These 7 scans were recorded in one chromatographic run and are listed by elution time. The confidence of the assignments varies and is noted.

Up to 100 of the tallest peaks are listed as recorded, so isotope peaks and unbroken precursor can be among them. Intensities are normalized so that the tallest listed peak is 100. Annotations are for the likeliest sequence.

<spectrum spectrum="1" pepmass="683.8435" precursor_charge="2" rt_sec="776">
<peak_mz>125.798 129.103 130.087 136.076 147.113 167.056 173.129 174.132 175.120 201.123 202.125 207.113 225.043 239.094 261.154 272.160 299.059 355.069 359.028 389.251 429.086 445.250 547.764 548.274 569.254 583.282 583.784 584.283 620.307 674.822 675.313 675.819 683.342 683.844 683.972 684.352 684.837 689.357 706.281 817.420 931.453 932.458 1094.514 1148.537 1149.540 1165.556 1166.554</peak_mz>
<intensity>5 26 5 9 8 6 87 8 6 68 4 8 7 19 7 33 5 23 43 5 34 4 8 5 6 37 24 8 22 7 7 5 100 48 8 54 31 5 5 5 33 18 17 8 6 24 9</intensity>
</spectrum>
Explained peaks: y1 +K 147.113; y2 +N 261.154; y3 +K 389.251; y6 +NAD 689.357; y7 +Q 817.420; y8 +N 931.453; y9 +Y 1094.514; y9^2+ 547.764; y10 +A 1165.556; y10^2+ 583.282; b2 +SI 201.123; b3 +A 272.160; y1-18 129.103; y1-17 130.087; y10-17 1148.537; a2 173.129; precursor-17^2+ 674.822; precursor^2+ 683.342; immonium Y 136.076; a2 isotope 174.132; b2 isotope 202.125; y10^2+ isotope 583.784; y10^2+ 2nd isotope 584.283; precursor^2+ isotope 683.844; y8 isotope 932.458; y10-17 isotope 1149.540; y10 isotope 1166.554
Putative IDs:
1. SIAYNQNADKNK at M+1 (0.99)
Monoisotopic mass: 1364.6684 Da; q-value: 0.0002; Residues the ladder does not order: S1-I2, N7-D9

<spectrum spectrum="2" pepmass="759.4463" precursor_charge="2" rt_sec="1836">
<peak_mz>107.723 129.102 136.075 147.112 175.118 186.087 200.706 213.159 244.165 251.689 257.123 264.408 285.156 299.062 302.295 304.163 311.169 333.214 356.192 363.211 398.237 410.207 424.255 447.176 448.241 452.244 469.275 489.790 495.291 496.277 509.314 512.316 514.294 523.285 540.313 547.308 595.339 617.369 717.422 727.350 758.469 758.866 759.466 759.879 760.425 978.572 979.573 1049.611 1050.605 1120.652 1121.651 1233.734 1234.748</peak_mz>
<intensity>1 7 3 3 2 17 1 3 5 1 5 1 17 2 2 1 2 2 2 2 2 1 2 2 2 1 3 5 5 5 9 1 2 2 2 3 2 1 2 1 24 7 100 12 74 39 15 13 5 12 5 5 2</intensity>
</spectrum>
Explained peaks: y1 +K 147.112; y9 978.572; y9^2+ 489.790; y10 +A 1049.611; y11 +A 1120.652; y12 +L 1233.734; y12^2+ 617.369; b2 +GQ 186.087; b3 +V 285.156; b4 +L 398.237; b5 +A 469.275; b6 +A 540.313; y1-18 129.102; b6-17 523.285; a6 512.316; internal VL 213.159; y9 isotope 979.573; y10 isotope 1050.605; y11 isotope 1121.651; y12 isotope 1234.748
Putative IDs:
1. GQVLAAPGSIK(me)PHTK (0.35)

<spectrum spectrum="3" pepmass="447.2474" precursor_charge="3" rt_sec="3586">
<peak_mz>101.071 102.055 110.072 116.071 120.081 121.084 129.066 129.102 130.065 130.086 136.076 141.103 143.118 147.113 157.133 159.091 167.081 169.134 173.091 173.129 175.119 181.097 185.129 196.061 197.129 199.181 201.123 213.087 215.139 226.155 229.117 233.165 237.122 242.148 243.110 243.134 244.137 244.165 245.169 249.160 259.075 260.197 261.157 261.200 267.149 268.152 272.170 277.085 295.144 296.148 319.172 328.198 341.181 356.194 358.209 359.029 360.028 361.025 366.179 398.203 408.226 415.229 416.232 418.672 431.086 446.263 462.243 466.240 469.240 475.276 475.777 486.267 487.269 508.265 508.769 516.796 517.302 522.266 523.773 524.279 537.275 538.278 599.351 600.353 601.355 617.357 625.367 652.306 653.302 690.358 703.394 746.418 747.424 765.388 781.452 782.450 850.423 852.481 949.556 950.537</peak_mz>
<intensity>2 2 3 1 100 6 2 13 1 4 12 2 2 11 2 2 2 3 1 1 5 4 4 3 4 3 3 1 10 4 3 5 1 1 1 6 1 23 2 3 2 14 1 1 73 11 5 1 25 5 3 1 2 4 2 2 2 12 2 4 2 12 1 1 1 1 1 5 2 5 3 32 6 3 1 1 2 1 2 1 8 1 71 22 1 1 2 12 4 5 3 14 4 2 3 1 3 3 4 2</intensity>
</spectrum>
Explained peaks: y1 +K 147.113; y2 +I 260.197; y5 +HID 625.367; y7 +GV 781.452; y9^2+ +PA 475.276; b2 +LE 243.134; y1-18 129.102; y1-17 130.086; a2 215.139; immonium E 102.055; immonium H 110.072; b2 isotope 244.137; y2 isotope 261.200; y9^2+ isotope 475.777; y7 isotope 782.450
Putative IDs:
1. LEM(ox)PAGVHIDIK at M+1 (0.80)

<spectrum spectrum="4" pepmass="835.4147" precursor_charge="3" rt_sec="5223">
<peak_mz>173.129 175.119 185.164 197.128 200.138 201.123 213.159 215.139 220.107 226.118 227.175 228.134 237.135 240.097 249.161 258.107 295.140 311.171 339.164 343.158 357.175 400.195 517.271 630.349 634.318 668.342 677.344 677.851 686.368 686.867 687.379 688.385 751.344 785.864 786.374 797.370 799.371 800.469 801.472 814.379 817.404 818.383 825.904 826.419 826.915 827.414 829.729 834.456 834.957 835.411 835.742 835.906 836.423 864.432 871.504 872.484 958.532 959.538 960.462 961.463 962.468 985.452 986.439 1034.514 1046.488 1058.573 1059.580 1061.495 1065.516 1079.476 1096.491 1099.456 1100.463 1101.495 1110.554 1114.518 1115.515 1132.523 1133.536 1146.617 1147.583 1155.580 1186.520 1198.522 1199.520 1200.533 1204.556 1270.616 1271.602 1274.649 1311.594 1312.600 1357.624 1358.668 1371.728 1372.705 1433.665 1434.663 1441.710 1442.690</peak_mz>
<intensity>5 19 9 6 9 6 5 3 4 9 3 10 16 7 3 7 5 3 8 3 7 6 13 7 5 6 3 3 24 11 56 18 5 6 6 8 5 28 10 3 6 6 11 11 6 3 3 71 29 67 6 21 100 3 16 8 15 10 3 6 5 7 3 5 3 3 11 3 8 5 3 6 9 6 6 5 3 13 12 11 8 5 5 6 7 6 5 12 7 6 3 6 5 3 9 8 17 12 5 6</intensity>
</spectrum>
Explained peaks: y1 +R 175.119; y4 +NID 517.271; y5 +I 630.349; y6 +G 687.379; y7 +I 800.469; y8 +A 871.504; y9 +S 958.532; y10 +T 1059.580; y11 +S 1146.617; y13 +GA 1274.649; y14 +P 1371.728; y14^2+ 686.368; b5 634.318; b6 +Y 797.370; b7 +Y 960.462; b8 +T 1061.495; b9 +A 1132.523; b12 +PGA 1357.624; b9-18 1114.518; internal APG 226.118; internal DNI 343.158; y14^2+ isotope 686.867; y6 isotope 688.385; y7 isotope 801.472; y9 isotope 959.538; b7 isotope 961.463; b7 2nd isotope 962.468; b9-18 isotope 1115.515; b9 isotope 1133.536
Putative IDs:
1. YKDNIYYTAPGASTSAIGINIDR at M+1 (0.90)
Monoisotopic mass: 2502.2391 Da; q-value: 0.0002; Residues the ladder does not order: Y1-I5, G11-A12, N20-D22

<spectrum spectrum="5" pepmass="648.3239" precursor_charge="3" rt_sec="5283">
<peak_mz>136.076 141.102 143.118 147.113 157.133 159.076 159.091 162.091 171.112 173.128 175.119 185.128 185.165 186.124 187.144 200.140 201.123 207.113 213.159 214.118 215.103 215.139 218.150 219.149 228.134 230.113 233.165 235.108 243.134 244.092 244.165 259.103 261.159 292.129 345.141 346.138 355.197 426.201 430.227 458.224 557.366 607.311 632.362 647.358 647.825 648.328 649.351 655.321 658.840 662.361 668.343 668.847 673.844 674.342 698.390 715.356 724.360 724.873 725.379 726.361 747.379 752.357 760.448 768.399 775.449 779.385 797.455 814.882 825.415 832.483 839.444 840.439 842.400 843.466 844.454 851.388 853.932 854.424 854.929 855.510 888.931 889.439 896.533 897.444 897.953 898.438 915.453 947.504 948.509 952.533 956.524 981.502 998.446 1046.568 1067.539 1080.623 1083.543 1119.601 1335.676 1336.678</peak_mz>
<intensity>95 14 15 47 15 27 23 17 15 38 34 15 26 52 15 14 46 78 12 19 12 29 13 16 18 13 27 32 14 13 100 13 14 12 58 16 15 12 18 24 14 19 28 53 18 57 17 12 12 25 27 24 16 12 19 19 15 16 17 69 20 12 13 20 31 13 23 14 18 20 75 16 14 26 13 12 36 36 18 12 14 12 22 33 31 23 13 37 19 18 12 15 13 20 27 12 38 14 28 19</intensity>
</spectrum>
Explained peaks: y1 +K 147.113; y2 +P 244.165; y6 715.356; y9 +YIK 1119.601; y11 +SE 1335.676; y11^2+ 668.343; y13^2+ +SI 768.399; y14^2+ +N 825.415; y15^2+ +G 853.932; y16^2+ +S 897.444; b2 +FS 235.108; b3 +G 292.129; y3-18 355.197; b16-18^2+ 888.931; a2 207.113; internal SGN 259.103; internal SGNS 346.138; immonium Y 136.076; y11^2+ isotope 668.847; b16-18^2+ isotope 889.439; y16^2+ isotope 897.953; y11 isotope 1336.678
Putative IDs:
1. FSGNSISEYIKENVEPK at M+2 (0.98)
Monoisotopic mass: 1939.9527 Da; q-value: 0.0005; Residues the ladder does not order: S5-I6, S7-E8, Y9-K11, E12-E15

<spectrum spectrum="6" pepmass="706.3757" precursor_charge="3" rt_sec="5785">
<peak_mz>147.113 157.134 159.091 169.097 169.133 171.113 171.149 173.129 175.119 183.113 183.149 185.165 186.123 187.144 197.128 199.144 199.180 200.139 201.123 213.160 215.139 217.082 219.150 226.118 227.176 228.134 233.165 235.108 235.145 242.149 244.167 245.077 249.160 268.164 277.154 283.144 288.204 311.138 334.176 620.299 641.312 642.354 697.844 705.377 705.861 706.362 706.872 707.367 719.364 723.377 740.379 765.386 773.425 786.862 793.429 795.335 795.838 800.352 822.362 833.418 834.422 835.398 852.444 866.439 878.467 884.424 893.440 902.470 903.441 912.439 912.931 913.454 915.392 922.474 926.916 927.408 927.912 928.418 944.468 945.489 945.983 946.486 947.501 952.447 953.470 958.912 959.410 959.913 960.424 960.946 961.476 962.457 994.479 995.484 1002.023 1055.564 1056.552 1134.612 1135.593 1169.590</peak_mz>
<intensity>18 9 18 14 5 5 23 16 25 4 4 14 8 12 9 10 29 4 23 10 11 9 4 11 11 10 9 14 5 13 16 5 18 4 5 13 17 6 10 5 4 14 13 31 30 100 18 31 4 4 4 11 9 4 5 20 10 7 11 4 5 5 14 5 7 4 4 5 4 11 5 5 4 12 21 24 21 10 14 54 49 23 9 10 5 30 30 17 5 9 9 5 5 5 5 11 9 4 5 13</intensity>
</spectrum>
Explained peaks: y1 +R 175.119; y2 +I 288.204; y6 765.386; y7 +I 878.467; y13^2+ 723.377; y17^2+ 945.489; y18^2+ +I 1002.023; b2 +LI 227.176; y16-17^2+ 893.440; a2 199.180; y17^2+ isotope 945.983; y17^2+ 2nd isotope 946.486
Putative IDs:
1. LISEEVGPKGDIITNFDIR at M+1 (0.45)

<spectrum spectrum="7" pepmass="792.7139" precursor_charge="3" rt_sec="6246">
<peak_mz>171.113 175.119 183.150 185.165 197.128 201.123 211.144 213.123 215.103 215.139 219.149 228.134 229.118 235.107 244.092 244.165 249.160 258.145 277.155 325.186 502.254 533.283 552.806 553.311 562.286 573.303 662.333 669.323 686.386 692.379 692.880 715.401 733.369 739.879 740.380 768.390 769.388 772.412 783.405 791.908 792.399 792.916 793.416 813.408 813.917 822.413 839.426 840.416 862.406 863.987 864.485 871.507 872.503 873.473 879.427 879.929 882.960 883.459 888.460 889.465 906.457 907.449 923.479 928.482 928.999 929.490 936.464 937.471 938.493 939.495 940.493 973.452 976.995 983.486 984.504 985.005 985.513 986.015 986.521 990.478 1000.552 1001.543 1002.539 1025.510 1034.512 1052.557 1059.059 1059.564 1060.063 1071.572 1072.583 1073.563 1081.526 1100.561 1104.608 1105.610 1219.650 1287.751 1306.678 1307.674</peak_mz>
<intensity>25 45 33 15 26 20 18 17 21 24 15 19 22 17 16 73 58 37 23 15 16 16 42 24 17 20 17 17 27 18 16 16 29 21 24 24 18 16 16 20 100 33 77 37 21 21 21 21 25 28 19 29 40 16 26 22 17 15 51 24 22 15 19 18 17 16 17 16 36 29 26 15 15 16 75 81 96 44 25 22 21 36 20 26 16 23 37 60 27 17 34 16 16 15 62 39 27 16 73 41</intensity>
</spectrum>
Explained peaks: y1 +R 175.119; y9 1104.608; y9^2+ 552.806; y10 +D 1219.650; y11 +S 1306.678; y13^2+ +TA 739.879; y14^2+ +F 813.408; y15^2+ +W 906.457; b2 +VD 215.103; y9^2+ isotope 553.311; y13^2+ isotope 740.380; y14^2+ isotope 813.917; y9 isotope 1105.610; y11 isotope 1307.674
Putative IDs:
1. VDGEYWFTASDPEYDKIAIR at M+1 (0.90)
Monoisotopic mass: 2374.1117 Da; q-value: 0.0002; Residues the ladder does not order: V1-D2, G3-Y5, T8-A9, P12-I19

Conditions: Protease: trypsin.